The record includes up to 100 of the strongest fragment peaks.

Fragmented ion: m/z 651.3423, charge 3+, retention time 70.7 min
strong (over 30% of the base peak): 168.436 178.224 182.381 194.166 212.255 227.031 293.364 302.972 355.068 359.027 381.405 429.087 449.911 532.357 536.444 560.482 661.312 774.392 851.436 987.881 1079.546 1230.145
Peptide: GIHPLDAFLDVLVDNGEK
Chance of being right: 0.60
Other possibilities: -
Ions assigned:
661.31	y6
774.39	y7
851.44	b8
1079.55	b10

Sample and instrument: The sample material stems from Mycolicibacterium smegmatis. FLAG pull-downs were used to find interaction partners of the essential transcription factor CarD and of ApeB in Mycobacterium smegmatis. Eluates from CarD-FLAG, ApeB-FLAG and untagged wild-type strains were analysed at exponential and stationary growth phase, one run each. Recorded for this sample: material: cells; genotype: CarD-FLAG; treatment: anhydrotetracycline induction; dose: 1 ng/mL anhydrotetracycline; time: stationary phase (24 h); medium: Middlebrook 7H9 with 0.2% glycerol and 0.05% Tween 80; extract: anti-FLAG immunoprecipitation eluate. The proteins had been digested by trypsin. MS/MS on Orbitrap Fusion Lumos, fragmentation by HCD.